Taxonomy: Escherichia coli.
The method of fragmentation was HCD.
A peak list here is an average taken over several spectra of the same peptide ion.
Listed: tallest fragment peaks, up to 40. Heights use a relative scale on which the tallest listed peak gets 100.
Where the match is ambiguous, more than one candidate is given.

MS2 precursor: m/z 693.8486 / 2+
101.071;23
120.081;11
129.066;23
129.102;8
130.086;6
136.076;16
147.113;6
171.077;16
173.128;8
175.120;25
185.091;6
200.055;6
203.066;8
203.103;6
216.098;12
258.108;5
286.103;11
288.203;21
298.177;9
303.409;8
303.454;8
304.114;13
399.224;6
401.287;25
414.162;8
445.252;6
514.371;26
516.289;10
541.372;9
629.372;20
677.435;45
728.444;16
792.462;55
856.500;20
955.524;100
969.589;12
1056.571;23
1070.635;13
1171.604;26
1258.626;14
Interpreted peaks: [(175.12, "y1 +R"), (288.20, "y2 +I"), (401.29, "y3 +I"), (514.37, "y4 +L"), (677.44, "y5 +Y"), (792.46, "y6 +D"), (955.52, "y7 +Y"), (1056.57, "y8 +T"), (1171.60, "y9 +N[Deamidated]"), (1258.63, "y10 +S"), (129.07, "b2 +GA"), (216.10, "b3 +S"), (414.16, "b5-H2O"), (101.07, "a2"), (203.07, "internal-SN[Deamidated]"), (286.10, "internal-SN[Deamidated]T-H2O"), (304.11, "internal-SN[Deamidated]T"), (136.08, "Y immonium")]
Candidates, best first: {"GASN[Deamidated]TYDYLIIR": "99%"}
Mods: deamidation on N4 | Formula: C62H95N15O21 | Calculated monoisotopic mass: 1385.6827 Da | Intensity explained: 69% | Residues whose order the peaks leave open: G1-A2